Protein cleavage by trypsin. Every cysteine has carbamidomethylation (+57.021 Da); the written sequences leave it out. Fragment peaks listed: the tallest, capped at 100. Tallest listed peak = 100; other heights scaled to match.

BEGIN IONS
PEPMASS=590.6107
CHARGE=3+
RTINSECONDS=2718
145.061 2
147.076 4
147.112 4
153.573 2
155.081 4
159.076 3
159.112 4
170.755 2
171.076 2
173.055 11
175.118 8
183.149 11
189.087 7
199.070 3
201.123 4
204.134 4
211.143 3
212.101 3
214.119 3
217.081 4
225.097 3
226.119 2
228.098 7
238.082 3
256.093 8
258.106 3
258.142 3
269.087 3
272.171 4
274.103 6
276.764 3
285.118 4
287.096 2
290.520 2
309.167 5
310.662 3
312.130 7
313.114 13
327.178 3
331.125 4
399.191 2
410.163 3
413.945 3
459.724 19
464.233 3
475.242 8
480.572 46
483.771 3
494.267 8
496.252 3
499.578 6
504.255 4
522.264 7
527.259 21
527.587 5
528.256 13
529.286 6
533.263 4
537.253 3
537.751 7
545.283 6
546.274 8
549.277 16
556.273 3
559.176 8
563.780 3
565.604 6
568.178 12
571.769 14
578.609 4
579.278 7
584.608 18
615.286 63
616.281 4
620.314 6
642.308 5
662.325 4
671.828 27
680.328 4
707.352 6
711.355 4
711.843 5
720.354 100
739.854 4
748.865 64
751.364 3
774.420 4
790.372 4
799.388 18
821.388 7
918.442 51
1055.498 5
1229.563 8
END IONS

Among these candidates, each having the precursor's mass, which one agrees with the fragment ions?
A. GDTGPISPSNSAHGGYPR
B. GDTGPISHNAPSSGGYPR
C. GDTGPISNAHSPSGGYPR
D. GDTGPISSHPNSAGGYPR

Chosen: D (GDTGPISSHPNSAGGYPR).

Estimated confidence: 99%
Interpreted peaks:
175.12 y1+
272.17 y2+
549.28 y5+
620.31 y6+
310.66 y6++
707.35 y7+
821.39 y8+
918.44 y9+
459.72 y9++
1055.50 y10+
528.26 y10++
571.77 y11++
1229.56 y12+
615.29 y12++
671.83 y13++
720.35 y14++
748.87 y15++
499.58 y15+++
799.39 y16++
533.26 y16+++
173.06 b2+
274.10 b3+
331.13 b4+
711.36 y14-H2O++
711.84 y14-NH3++
739.85 y15-H2O++
256.09 b3-H2O+
313.11 b4-H2O+
410.16 b5-H2O+
145.06 a2+
584.61 prec-H2O+++
155.08 internal GP
159.08 internal TG
183.15 internal PI-CO
189.09 internal DT-CO
199.07 internal DT-H2O
201.12 internal IS
211.14 internal PI
212.10 internal PN
217.08 internal DT
225.10 internal SH
312.13 internal SSH
522.26 internal PISSH